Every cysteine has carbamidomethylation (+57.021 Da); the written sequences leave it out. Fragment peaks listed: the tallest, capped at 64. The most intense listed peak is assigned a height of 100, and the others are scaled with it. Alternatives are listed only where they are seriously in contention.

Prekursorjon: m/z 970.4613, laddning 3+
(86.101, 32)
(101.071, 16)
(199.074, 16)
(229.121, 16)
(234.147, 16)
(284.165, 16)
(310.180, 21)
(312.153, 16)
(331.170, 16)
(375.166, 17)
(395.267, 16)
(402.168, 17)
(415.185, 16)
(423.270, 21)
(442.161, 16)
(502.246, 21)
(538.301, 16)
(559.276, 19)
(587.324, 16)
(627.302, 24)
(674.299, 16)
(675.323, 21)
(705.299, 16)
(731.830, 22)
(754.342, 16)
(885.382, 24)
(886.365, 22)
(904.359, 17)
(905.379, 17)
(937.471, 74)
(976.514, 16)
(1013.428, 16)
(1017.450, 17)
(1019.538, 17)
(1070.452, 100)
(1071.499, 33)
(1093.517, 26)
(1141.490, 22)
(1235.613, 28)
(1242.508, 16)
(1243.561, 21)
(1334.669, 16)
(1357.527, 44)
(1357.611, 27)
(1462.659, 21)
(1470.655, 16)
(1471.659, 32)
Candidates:
* [Gln->pyro-Glu]-QVVIDGETCLLDILDTAGQEEYSAMR (0.90)
Calculated mass: 2908.3470 Da; Intensity explained: 26%; Order not shown by the fragments: Q1-V3, I4-E7, T8-I13, L14-T16, Y22-R26
Matched peaks: Imm-Q 101.071, b3 310.180, internal-IDGE 415.185, y5 627.302, y7 885.382, y8 1013.428, y9 1070.452, y19++ 1093.517, y10 1141.490, y13 1470.655

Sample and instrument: In terms of species, the sample is from Homo sapiens. Recorded for this sample: material: induced pluripotent stem cells; strain: 32R1-P32. The peptides come from proteins digested with trypsin. Spectra from TripleTOF 5600.